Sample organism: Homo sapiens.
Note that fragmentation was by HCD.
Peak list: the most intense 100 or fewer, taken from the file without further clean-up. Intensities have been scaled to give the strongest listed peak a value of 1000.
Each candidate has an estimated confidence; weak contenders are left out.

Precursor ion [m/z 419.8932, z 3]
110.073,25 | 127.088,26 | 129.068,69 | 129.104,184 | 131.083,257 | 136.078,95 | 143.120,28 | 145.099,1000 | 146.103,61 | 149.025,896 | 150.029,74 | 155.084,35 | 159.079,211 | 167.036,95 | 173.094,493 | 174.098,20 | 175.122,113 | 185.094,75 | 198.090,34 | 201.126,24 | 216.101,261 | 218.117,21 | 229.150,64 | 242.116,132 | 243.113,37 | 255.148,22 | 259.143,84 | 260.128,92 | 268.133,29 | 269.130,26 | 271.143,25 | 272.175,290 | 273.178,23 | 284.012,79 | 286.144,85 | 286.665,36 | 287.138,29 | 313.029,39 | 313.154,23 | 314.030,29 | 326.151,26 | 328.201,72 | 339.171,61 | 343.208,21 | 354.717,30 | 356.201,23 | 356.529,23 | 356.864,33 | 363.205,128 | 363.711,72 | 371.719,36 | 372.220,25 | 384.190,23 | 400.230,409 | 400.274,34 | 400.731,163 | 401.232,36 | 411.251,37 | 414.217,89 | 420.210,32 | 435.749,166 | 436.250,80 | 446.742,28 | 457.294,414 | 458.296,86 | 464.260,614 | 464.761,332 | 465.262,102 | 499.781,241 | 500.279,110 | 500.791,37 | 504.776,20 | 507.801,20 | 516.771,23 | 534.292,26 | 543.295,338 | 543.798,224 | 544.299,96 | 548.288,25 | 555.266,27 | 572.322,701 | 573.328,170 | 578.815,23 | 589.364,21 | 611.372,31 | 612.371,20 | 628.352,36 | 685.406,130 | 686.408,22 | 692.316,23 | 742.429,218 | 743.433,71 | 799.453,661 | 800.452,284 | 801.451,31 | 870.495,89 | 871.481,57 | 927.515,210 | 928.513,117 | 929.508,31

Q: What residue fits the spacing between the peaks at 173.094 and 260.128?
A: Between the peaks lies a gap of 87.034, matching serine (S), for which the residue mass is 87.032.

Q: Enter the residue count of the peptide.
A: Residues: 14.

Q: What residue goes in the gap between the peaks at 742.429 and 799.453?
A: The step is 57.024; glycine (G) has residue mass 57.021 and matches it.

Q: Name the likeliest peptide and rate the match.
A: TASAGAGGIDGKPR
Estimated confidence: 99%

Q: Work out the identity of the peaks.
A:
ion	m/z
internal AG	129.068
internal AS-28	131.083
a2	145.099
a2+i	146.103
b2-18	155.084
internal AS	159.079
b2	173.094
b2+i	174.098
y1	175.122
internal SAG-18	198.090
internal SAG	216.101
y4(2+)	229.150
b3-18	242.116
internal GAGG	243.113
y2-17	255.148
b3	260.128
y2	272.175
y2+i	273.178
internal GID	286.144
y5(2+)	286.665
internal ASAG	287.138
b4-18	313.154
y6(2+)	343.208
y7-17(2+)	363.205
y7(2+)	371.719
y7(2+)+i	372.220
y8(2+)	400.230
y3	400.274
y8(2+)+i	400.731
y8(2+)+2i	401.232
p-17(3+)	414.217
y9(2+)	435.749
y9(2+)+i	436.250
y4	457.294
y4+i	458.296
y10(2+)	464.260
y10(2+)+i	464.761
y10(2+)+2i	465.262
y11(2+)	499.781
y11(2+)+i	500.279
y12-18(2+)	534.292
y12(2+)	543.295
y12(2+)+i	543.798
y12(2+)+2i	544.299
y5	572.322
y5+i	573.328
y13(2+)	578.815
y6	685.406
y6+i	686.408
y7	742.429
y7+i	743.433
y8	799.453
y8+i	800.452
y8+2i	801.451
y9	870.495
y10	927.515
y10+i	928.513
y10+2i	929.508

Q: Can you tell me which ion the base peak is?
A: m/z 145.099: a2, the first 2 residues (TA), charge 1+, minus CO.

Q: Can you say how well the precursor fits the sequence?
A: A theoretical m/z of 419.8897 puts the error at +8.3 ppm.

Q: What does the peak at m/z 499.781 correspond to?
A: m/z 499.781 is labelled y11(2+), which refers to the last 11 residues (AGAGGIDGKPR), charge 2+.